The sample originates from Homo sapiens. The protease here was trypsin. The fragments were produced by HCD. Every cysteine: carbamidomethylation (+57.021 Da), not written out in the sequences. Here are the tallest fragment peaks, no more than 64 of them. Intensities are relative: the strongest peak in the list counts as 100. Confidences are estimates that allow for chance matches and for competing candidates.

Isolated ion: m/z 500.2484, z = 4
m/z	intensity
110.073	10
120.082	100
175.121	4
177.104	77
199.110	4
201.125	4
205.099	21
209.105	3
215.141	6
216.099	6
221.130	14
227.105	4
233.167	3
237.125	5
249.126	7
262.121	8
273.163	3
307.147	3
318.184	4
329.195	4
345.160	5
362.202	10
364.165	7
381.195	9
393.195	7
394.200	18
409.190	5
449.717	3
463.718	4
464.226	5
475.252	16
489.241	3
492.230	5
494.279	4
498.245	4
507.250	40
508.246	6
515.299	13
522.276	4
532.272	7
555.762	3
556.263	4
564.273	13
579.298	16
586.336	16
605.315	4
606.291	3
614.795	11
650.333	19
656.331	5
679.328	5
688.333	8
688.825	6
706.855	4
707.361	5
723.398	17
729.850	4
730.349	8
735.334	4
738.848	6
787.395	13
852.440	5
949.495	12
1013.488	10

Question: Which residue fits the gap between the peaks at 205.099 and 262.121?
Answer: The distance between the peaks is 57.022, which fits the residue mass of glycine (G), 57.021.

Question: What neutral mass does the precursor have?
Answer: 1996.964 Da. Working: subtract the proton mass 1.00728 from the m/z, then multiply by 4.

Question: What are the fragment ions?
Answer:
imm H	110.073
imm F	120.082
y1	175.121
a2	177.104
internal PE-CO	199.110
b2	205.099
internal HA	209.105
internal IT	215.141
internal TN	216.099
internal TF-CO	221.130
internal PE	227.105
internal TF	249.126
b3	262.121
internal GFI	318.184
y3-CH4SO	329.195
y7-CH4SO²⁺	362.202
internal PEH	364.165
a4	381.195
y3	393.195
y7²⁺	394.200
b4	409.190
y8-H2O²⁺	449.717
y9-CH4SO²⁺	475.252
a5	494.279
y9-H2O²⁺	498.245
y9²⁺	507.250
y5-CH4SO	515.299
b5	522.276
y10-CH4SO²⁺	532.272
y10-NH3²⁺	555.762
y10-NH3²⁺ 13C	556.263
y10²⁺	564.273
y5	579.298
y6-CH4SO	586.336
b6-H2O	605.315
y11-NH3²⁺	606.291
y11²⁺	614.795
y6	650.333
y12-CH4SO²⁺	656.331
y12-H2O²⁺	679.328
y12²⁺	688.333
y13-CH4SO²⁺	706.855
y13-CH4SO²⁺ 13C	707.361
y7-CH4SO	723.398
y13-H2O²⁺	729.850
y13-NH3²⁺	730.349
y13²⁺	738.848
y7	787.395
y8-CH4SO	852.440
y9-CH4SO	949.495
y9	1013.488

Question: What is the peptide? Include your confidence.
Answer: {"GFGFITFTNPEHASVAM(ox)R": 0.99}

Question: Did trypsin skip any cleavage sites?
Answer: No.

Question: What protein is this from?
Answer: RNA-binding protein 3 (RBM3, P98179), residues 48 to 65.